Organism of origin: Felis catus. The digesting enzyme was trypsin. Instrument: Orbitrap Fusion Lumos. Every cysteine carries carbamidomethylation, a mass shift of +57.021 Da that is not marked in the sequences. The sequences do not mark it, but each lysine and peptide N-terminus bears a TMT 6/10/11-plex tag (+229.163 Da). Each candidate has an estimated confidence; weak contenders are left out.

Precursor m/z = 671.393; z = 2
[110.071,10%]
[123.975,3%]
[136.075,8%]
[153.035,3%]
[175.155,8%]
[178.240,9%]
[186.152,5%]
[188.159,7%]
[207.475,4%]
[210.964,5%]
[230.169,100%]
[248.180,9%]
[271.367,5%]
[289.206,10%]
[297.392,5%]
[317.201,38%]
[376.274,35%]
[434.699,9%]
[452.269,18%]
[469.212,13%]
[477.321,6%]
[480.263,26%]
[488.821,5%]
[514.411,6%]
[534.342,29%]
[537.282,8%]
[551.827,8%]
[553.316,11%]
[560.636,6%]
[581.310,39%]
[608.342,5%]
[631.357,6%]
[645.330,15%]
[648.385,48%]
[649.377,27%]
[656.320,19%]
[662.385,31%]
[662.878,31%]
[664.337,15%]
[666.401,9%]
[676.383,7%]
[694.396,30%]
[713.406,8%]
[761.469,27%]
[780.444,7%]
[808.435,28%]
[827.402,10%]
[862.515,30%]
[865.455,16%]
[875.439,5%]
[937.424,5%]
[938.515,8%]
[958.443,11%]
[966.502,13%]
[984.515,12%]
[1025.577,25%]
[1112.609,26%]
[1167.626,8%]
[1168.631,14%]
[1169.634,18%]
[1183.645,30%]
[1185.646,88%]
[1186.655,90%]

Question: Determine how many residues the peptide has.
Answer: 8 residues.

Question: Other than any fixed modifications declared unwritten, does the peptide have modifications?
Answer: The answer is no.

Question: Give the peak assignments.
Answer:
136.075 imm Y
230.169 tag ion
289.206 a(1)
317.201 b(1)
376.274 y(1)
452.269 a(2)
477.321 y(2)
480.263 b(2)
534.342 y(3)
553.316 a(3)
581.310 b(3)
631.357 y(4)-NH3
648.385 y(4)
662.385 prec-H2O++
662.878 prec-NH3++
666.401 a(4)
676.383 b(4)-H2O
694.396 b(4)
761.469 y(5)
780.444 a(5)
808.435 b(5)
862.515 y(6)
865.455 b(6)
938.515 a(7)
966.502 b(7)
1025.577 y(7)

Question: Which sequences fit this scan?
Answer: SYTLNGTK (prob. 99%)

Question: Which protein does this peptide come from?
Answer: Glutaryl-CoA dehydrogenase, mitochondrial (GCDH, A0ABI8ARR6), residues 203 to 210.

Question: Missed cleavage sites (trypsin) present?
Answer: There are none.